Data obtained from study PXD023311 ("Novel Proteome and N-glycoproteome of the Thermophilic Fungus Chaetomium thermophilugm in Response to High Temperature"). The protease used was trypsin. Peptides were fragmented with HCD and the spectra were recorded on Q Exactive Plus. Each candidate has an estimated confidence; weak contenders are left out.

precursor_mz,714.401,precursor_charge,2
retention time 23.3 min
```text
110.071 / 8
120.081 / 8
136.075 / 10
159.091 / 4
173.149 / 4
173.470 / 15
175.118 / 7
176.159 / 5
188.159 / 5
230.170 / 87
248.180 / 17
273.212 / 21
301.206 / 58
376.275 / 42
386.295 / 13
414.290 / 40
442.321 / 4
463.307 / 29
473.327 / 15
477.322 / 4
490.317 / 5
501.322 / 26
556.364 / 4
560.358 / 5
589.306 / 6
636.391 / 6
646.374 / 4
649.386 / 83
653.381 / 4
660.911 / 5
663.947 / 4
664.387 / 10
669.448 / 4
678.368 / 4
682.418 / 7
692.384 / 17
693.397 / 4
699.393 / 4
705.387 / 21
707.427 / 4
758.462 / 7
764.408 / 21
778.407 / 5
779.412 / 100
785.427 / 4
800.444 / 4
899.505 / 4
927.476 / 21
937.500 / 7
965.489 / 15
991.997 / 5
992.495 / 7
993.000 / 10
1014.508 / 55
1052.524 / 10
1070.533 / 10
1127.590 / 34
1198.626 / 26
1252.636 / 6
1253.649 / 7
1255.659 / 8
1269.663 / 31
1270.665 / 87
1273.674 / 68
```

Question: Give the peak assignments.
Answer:
| m/z | ion |
|---|---|
| 376.275 | y1 |
| 463.307 | y2 |
| 649.386 | y3 |
| 764.408 | y4 |
| 927.476 | y5 |
| 1014.508 | y6 |
| 1127.590 | y7 |
| 301.206 | b1 |
| 414.290 | b2 |
| 501.322 | b3 |
| 664.387 | b4 |
| 779.412 | b5 |
| 965.489 | b6 |
| 1052.524 | b7 |
| 646.374 | b4-18 |
| 273.212 | a1 |
| 386.295 | a2 |
| 473.327 | a3 |
| 636.391 | a4 |
| 937.500 | a6 |
| 705.387 | prec-18^2 |
| 136.075 | imm. Y |
| 159.091 | imm. W |
| 230.170 | cleaved tag |

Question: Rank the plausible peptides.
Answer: (+229.16)-AISYDWSK(+229.16) (secure)

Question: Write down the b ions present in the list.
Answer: b1, b2, b3, b4, b5, b6 and b7.

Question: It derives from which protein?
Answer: mRNA export factor GLE2 (GLE2, G0SEA3, Chaetomium thermophilum), residues 318 to 325.

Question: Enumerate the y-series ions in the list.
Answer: y1, y2, y3, y4, y5, y6 and y7.

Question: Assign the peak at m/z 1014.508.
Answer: m/z 1014.508 is labelled y6, which refers to the last 6 residues (SYDWSK), charge 1+.